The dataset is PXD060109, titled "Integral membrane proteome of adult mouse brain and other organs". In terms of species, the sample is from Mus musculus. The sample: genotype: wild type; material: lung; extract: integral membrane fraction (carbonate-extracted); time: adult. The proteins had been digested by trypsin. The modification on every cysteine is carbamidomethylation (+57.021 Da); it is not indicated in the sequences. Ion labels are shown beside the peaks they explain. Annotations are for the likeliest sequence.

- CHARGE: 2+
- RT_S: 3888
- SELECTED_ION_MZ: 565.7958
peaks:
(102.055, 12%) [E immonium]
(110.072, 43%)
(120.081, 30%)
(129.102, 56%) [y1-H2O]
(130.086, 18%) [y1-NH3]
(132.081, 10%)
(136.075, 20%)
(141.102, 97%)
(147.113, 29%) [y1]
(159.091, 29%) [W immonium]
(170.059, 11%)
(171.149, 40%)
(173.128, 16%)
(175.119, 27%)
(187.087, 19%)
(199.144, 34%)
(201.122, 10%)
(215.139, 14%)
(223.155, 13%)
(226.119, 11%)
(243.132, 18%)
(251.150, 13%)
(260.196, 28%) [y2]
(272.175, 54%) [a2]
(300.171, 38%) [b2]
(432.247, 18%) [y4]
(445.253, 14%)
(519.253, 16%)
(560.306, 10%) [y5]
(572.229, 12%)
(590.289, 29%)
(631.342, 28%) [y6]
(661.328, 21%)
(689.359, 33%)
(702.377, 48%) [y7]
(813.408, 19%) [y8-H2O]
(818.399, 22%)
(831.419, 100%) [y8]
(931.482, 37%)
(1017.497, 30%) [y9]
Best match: IWEAAQGDIK
Match confidence: 99%
Could also be: -
Modifications: none | Monoisotopic mass: 1129.5768 Da | Mass error: +0.2 ppm | Share of listed intensity explained: 46% | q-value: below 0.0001 | From protein: Mast cell-expressed membrane protein 1 (Mcemp1, Q9D8U6) | Protein positions: 127-136